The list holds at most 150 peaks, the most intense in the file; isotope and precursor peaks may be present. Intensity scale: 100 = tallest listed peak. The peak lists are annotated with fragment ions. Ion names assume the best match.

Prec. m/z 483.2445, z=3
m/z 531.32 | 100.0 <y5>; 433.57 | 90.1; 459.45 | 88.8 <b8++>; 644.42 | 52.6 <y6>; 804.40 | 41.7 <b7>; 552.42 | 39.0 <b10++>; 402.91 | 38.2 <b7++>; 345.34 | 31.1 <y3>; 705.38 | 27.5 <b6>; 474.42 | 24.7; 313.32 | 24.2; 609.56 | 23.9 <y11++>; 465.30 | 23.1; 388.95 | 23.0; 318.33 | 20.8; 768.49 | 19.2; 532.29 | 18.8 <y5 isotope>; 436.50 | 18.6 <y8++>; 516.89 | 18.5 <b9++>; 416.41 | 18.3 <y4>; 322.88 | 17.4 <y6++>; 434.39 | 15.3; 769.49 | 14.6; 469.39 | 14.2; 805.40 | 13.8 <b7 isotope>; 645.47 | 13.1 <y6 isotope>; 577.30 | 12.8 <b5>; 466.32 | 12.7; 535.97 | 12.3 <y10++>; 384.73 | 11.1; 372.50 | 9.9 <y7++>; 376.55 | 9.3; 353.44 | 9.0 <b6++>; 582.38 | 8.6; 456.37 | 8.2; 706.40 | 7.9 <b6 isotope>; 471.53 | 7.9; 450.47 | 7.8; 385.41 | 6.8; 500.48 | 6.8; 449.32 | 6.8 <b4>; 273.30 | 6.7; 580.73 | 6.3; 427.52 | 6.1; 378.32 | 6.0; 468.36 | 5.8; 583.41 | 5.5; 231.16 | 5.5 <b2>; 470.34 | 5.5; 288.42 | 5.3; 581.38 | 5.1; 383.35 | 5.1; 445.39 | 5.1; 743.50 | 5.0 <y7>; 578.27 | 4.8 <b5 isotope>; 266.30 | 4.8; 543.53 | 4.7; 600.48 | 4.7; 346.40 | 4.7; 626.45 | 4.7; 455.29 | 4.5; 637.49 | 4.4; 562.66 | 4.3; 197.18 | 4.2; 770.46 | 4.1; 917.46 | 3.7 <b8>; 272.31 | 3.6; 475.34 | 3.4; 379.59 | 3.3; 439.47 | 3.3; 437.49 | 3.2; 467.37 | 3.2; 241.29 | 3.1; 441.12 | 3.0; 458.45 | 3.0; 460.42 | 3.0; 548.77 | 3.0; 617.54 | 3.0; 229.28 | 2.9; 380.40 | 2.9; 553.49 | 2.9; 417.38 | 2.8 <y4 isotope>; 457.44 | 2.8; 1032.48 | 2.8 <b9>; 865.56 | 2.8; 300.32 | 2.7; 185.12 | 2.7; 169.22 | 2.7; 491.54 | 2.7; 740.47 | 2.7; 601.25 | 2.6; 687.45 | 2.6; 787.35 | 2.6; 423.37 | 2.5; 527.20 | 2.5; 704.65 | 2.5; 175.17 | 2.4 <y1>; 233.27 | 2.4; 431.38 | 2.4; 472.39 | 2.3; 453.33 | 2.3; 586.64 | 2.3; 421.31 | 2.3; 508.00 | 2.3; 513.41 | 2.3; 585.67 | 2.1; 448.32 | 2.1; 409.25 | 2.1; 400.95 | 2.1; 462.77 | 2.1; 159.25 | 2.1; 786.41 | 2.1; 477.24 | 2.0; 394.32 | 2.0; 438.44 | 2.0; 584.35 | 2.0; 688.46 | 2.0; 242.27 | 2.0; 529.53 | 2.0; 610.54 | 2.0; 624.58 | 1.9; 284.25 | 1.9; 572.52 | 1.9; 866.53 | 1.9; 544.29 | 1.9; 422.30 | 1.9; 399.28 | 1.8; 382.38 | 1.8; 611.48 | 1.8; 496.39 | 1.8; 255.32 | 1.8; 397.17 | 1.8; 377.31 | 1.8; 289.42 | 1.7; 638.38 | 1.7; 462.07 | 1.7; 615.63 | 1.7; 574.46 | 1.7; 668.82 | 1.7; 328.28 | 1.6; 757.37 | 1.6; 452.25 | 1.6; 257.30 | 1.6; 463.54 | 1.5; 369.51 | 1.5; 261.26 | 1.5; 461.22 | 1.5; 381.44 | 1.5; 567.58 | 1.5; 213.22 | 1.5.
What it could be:
  DDFAQQVLDAGIR (very strong)
Mods: none
Chemical formula: C62H98N18O22
Order not fixed by the main ion series: G11-I12

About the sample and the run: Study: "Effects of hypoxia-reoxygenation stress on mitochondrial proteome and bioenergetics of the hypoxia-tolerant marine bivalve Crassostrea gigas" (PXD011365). Sample source (organism): Magallana gigas. Sample details: material: gill mitochondria; extract: phosphoprotein-enriched mitochondrial proteins. Digestion enzyme: trypsin. Fragment masses are of low resolution, good to about 0.5 m/z.